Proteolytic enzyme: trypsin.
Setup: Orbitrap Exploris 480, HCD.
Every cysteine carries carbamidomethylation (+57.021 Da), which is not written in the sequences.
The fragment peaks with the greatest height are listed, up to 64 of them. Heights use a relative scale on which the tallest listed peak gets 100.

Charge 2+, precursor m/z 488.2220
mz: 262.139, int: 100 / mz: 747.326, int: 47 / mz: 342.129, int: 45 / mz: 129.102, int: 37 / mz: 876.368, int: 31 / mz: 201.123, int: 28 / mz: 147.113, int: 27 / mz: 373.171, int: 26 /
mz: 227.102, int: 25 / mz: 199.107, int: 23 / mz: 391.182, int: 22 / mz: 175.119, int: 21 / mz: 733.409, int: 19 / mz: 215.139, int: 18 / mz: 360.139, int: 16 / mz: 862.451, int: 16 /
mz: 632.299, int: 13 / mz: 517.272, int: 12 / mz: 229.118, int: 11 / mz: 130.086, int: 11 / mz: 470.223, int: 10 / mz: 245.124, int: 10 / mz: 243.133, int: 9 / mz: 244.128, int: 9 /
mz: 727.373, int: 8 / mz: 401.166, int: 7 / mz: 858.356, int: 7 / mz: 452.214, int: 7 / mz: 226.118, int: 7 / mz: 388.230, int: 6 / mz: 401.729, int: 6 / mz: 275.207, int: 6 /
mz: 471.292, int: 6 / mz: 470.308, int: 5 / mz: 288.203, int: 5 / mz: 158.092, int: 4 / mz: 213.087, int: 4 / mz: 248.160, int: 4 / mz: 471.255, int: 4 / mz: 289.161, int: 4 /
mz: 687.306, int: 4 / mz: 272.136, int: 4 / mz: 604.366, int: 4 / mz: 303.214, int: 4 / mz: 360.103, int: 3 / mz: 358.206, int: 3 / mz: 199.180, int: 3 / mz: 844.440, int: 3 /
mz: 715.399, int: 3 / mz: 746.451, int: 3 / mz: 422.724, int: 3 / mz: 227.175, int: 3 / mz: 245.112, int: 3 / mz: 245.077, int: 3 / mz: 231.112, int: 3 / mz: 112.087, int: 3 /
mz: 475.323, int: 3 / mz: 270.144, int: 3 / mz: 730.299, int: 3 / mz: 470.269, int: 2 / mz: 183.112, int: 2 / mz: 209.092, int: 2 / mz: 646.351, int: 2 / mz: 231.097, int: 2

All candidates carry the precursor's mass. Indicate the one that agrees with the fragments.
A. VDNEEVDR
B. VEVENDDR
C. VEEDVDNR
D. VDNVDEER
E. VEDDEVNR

E

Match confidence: 0.99
Explained peaks: y6 747.326, y7 876.368, a2 201.123, y1 175.119, y5 632.299, y4 517.272, b2 229.118, y7-H2O 858.356, y3 388.230, y1-NH3 158.092, y2 289.161, y2-NH3 272.136, int EDD 360.103, immonium R-NH3 112.087, y6-NH3 730.299